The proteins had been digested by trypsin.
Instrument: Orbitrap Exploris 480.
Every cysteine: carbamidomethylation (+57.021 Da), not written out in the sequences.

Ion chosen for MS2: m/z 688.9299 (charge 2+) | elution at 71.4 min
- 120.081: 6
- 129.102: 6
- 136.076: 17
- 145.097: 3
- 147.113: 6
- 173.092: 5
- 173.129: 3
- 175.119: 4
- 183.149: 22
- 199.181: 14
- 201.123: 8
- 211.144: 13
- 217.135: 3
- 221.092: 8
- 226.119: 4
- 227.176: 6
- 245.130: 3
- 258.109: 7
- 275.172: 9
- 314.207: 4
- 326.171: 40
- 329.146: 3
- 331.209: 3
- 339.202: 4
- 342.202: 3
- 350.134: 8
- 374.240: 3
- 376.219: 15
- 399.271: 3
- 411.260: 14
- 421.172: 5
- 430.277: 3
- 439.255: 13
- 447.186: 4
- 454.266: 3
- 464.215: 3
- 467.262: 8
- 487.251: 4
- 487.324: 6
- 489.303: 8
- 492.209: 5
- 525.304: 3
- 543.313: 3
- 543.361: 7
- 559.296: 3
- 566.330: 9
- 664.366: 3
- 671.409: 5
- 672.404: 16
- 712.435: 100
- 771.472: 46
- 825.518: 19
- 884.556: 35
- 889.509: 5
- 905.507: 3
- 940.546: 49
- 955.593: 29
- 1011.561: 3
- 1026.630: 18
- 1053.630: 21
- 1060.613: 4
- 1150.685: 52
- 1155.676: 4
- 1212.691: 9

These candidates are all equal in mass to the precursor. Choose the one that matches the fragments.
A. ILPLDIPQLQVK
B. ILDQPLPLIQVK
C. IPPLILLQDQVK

Option A. Totals of matched b and y ions: 9 for A, 6 for B and 3 for C.

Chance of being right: 0.99
Assigned peaks: y1-H2O = 129.102, y1 = 147.113, a2 = 199.181, b2 = 227.176, internal PLD = 326.171, internal IPQ = 339.202, internal LDI = 342.202, y3 = 374.240, internal LPLD = 439.255, internal PQLQ = 467.262, y4 = 487.324, internal PQLQV = 566.330, internal PLDIPQ = 664.366, y6 = 712.435, y7 = 825.518, y8 = 940.546, y9 = 1053.630, y10 = 1150.685
Probable co-eluting peptide: YGEAAIVELVVGR, charge 2, m/z 688.38; its peaks: y1 = 175.119, b2 = 221.092, y3 = 331.209, b3 = 350.134, b4 = 421.172, y4 = 430.277, b5 = 492.209, y5 = 543.361, y6 = 672.404, y7 = 771.472, y8 = 884.556, y9 = 955.593, y10 = 1026.630, y11 = 1155.676, y12 = 1212.691